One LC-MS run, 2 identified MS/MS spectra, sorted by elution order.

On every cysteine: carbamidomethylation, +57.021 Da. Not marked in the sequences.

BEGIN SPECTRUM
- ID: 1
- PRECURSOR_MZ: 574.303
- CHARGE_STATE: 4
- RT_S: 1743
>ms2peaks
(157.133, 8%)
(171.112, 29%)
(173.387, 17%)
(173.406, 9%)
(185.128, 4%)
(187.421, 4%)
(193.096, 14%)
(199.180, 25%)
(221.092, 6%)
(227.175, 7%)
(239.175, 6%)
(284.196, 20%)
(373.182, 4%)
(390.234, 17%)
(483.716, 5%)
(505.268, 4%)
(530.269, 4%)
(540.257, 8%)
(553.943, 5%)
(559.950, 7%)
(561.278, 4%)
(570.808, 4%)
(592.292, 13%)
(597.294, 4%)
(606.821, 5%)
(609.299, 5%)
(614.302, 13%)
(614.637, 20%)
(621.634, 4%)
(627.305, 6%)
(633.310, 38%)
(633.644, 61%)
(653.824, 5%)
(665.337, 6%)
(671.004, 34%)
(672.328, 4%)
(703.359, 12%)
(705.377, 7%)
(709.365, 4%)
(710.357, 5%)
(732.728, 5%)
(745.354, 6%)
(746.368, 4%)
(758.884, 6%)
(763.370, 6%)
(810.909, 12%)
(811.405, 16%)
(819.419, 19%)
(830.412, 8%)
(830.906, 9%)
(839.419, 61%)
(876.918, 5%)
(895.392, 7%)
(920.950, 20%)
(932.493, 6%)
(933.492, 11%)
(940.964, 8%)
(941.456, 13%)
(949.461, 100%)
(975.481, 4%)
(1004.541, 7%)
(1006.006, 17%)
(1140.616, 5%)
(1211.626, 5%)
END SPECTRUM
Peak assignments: 390.234 (y4), 505.268 (y5), 592.292 (y6), 705.377 (y7), 819.419 (y8), 932.493 (y9), 1140.616 (y11), 570.808 (y11 2+), 1211.626 (y12), 703.359 (y14 2+), 810.909 (y16 2+), 839.419 (y17 2+), 559.950 (y17 3+), 920.950 (y18 2+), 614.302 (y18 3+), 949.461 (y19 2+), 633.310 (y19 3+), 1006.006 (y20 2+), 671.004 (y20 3+), 171.112 (b2), 284.196 (b3), 758.884 (y15-NH3 2+), 830.412 (y17-H2O 2+), 830.906 (y17-NH3 2+), 157.133 (int AI-CO), 185.128 (int AI), 193.096 (int GY-CO), 199.180 (int II-CO), 221.092 (int GY), 227.175 (int II), 614.637 (y18 3+ 13C), 633.644 (y19 3+ 13C), 811.405 (y16 2+ 13C)
Best candidate: VAIIGYGSQGHAHALNLSDSGVK
Posterior probability: 0.99
Precursor neutral mass: 2293.183 Da

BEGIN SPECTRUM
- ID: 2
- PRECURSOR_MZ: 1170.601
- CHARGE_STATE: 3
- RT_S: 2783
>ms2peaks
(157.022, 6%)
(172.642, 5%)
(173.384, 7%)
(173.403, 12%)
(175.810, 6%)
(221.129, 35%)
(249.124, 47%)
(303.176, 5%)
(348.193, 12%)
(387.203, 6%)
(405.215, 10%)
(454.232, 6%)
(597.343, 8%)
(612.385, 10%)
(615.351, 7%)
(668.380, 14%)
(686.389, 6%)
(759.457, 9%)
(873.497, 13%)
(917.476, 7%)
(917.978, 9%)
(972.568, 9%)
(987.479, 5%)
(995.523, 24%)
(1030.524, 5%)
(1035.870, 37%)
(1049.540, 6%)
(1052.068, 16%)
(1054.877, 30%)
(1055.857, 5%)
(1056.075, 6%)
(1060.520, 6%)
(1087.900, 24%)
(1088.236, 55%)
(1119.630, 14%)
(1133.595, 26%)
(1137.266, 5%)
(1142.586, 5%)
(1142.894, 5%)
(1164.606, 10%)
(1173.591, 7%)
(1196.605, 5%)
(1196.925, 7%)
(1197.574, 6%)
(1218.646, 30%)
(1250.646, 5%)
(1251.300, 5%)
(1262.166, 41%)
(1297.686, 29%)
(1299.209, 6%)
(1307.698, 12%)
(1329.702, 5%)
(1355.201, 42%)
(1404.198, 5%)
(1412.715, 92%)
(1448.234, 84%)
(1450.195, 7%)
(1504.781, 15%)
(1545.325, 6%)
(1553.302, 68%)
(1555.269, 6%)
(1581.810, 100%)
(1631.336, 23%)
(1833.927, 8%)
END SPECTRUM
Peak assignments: 303.176 (y2), 612.385 (y5), 759.457 (y6), 873.497 (y7), 972.568 (y8), 1119.630 (y9), 1307.698 (y11), 1833.927 (y16), 917.476 (y16 2+), 995.523 (y17 2+), 1052.068 (y18 2+), 1133.595 (y19 2+), 1218.646 (y21 2+), 1262.166 (y22 2+), 1297.686 (y23 2+), 1355.201 (y24 2+), 1412.715 (y25 2+), 1448.234 (y26 2+), 1504.781 (y27 2+), 1553.302 (y28 2+), 1581.810 (y29 2+), 1054.877 (y29 3+), 1631.336 (y30 2+), 1087.900 (y30 3+), 249.124 (b2), 348.193 (b3), 405.215 (b4), 615.351 (b6), 686.389 (b7), 987.479 (b10), 1173.591 (b12), 1404.198 (y25-NH3 2+), 387.203 (b4-H2O), 597.343 (b6-H2O), 668.380 (b7-H2O), 221.129 (a2), 1164.606 (parent-H2O 3+), 917.978 (y16 2+ 13C), 1088.236 (y30 3+ 13C)
Best candidate: TFVGPLADDASVAYLRPETAQGMFVNFPLVQR
Posterior probability: 0.99
Precursor neutral mass: 3508.781 Da

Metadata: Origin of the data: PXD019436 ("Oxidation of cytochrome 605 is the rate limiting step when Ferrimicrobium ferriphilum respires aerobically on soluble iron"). Origin (species): Ferrimicrobium acidiphilum DSM 19497. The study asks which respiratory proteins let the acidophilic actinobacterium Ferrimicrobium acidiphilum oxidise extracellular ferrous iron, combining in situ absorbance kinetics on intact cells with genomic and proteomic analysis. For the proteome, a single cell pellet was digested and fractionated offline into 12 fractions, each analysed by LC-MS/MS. Recorded for this sample: run type: fraction series; strain: DSM 19497; material: cells; fraction: basic reverse phase fraction 05. Proteolytic enzyme: trypsin. Fragment spectra were generated by HCD and measured on Orbitrap Fusion.